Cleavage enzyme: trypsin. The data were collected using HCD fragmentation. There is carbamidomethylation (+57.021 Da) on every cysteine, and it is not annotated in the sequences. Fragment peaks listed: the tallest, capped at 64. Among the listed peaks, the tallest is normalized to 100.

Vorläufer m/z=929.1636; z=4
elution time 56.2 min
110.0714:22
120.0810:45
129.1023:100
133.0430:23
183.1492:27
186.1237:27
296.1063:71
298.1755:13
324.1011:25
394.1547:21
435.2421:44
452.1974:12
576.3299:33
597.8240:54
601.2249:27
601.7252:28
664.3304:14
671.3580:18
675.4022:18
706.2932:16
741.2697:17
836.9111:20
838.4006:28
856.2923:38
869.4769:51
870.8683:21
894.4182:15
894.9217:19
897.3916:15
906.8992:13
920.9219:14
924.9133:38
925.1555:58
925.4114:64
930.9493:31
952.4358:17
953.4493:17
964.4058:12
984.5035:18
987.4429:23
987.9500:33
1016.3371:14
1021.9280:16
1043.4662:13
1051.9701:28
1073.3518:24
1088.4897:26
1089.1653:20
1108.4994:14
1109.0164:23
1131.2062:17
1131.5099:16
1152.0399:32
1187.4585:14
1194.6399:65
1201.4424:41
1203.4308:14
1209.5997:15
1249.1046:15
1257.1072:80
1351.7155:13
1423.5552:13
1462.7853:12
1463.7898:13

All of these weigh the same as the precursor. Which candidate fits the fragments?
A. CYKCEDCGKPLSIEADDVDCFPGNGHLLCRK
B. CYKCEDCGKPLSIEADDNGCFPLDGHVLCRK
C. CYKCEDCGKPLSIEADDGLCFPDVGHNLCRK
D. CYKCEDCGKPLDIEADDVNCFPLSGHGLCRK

B, namely CYKCEDCGKPLSIEADDNGCFPLDGHVLCRK.

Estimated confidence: 0.99
Peak labels: y(4) = 576.3299, y(5) = 675.4022, y(7) = 869.4769, y(7) 2+ = 435.2421, y(8) = 984.5035, y(10) = 1194.6399, y(10) 2+ = 597.8240, y(11) 2+ = 671.3580, y(14) 2+ = 836.9111, y(15) 2+ = 894.4182, y(17) 2+ = 987.4429, y(18) 2+ = 1051.9701, y(20) 2+ = 1152.0399, y(22) 2+ = 1257.1072, y(22) 3+ = 838.4006, y(25) 3+ = 953.4493, b(2) = 324.1011, b(3) = 452.1974, b(5) = 741.2697, b(6) = 856.2923, b(8) = 1073.3518, b(9) = 1201.4424, b(9) 2+ = 601.2249, b(11) 2+ = 706.2932, b(14) 2+ = 870.8683, y(1)-H2O = 129.1023, y(18)-NH3 2+ = 1043.4662, b(15)-H2O 2+ = 897.3916, a(1) = 133.0430, a(2) = 296.1063, precursor-NH3 4+ = 924.9133, int GK = 186.1237, int PLS = 298.1755, Imm-H = 110.0714, Imm-F = 120.0810, b(9) 2+ 13C = 601.7252, y(15) 2+ 13C = 894.9217, y(17) 2+ 13C = 987.9500